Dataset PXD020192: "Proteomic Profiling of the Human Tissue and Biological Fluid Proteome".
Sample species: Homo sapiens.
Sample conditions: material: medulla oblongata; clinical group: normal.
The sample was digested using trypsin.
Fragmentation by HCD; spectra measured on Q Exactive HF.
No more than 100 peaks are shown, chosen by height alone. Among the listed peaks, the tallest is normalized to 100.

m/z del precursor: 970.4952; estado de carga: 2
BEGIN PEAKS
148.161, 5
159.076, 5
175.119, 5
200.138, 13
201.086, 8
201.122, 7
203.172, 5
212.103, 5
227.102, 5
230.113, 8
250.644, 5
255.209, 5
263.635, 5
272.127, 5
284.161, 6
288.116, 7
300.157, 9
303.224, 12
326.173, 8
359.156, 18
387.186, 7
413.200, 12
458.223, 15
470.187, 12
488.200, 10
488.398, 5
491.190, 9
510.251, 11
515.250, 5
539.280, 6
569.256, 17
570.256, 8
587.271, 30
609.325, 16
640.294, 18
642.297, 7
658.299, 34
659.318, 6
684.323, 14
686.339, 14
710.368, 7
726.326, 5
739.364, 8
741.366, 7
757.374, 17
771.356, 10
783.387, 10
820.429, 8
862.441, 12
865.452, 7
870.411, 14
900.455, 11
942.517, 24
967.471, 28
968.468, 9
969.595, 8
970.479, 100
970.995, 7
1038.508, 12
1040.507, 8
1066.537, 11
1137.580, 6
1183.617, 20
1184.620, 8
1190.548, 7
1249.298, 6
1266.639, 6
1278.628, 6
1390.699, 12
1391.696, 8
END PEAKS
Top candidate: VSAEAEVAPVSPEVTQEVV
Confidence: strong
Intensity explained: 33%; Backbone bonds with an ion: 8 of 18; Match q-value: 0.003; Protein's organism: Homo sapiens; Measured neutral mass: 1938.976 Da; Residues whose order the peaks leave open: V1-E4, P9-S11, V14-V19
Labelled peaks: 900.455 = y8 | 1183.617 = y11 | 387.186 = b4 | 458.223 = b5 | 587.271 = b6 | 686.339 = b7 | 757.374 = b8 | 1040.507 = b11 | 1137.580 = b12 | 1266.639 = b13 | 569.256 = b6-H2O | 739.364 = b8-H2O | 284.161 = internal-PVS | 288.116 = internal-SAE | 300.157 = internal-AEV | 326.173 = internal-PEV | 359.156 = internal-TQE | 413.200 = internal-VSPE | 609.325 = internal-PVSPEV | 684.323 = internal-PEVTQE | 570.256 = b6-H2O isotope | 1184.620 = y11 isotope